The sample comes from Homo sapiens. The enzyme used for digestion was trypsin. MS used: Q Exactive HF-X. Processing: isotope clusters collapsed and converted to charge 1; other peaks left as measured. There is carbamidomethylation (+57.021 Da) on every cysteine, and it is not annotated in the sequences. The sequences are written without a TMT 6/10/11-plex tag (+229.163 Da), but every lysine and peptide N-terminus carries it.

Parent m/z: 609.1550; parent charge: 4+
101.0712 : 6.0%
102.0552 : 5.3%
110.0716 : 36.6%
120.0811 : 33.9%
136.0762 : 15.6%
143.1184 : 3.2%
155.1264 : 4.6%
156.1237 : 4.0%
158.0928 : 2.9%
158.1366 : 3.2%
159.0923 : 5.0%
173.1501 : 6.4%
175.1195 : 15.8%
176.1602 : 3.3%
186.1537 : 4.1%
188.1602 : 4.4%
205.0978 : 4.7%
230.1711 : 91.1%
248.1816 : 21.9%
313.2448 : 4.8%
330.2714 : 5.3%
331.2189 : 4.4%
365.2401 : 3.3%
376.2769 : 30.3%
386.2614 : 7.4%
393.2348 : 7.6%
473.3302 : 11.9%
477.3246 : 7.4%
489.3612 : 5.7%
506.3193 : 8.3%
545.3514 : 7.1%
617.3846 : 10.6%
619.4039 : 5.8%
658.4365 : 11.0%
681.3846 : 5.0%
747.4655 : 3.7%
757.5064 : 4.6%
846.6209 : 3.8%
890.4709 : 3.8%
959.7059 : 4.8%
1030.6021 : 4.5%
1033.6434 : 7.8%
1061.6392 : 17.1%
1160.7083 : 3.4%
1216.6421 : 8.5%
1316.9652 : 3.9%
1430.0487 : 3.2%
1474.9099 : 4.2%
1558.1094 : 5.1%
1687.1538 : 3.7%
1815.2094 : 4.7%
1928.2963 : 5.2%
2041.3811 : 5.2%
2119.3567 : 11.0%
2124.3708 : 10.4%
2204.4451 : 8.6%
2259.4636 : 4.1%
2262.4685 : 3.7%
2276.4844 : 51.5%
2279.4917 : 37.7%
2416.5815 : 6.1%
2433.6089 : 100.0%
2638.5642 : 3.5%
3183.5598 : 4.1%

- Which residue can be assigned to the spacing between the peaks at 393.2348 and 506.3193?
  Gap: 113.0845 | Match: leucine or isoleucine (L/I) | Residue mass: 113.0841

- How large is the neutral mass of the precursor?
  2432.591 Da, which is the difference m/z − 1.00728 multiplied by 4.

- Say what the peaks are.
  2433.6089 precursor, 230.1711 cleaved tag, 376.2769 y1, 136.0762 Y immonium, 506.3193 b2, 393.2348 b1, 101.0712 Q immonium, 619.4039 b3, 102.0552 E immonium, 1928.2963 y10, 2041.3811 y11, 1558.1094 y7, 959.7059 y4, 1815.2094 y9, 1474.9099 b8, 1316.9652 y5, 846.6209 y3, 1687.1538 y8, 747.4655 b4, 365.2401 a1, 1430.0487 y6

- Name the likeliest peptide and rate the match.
  YLLQEQLKIIKK [0.98]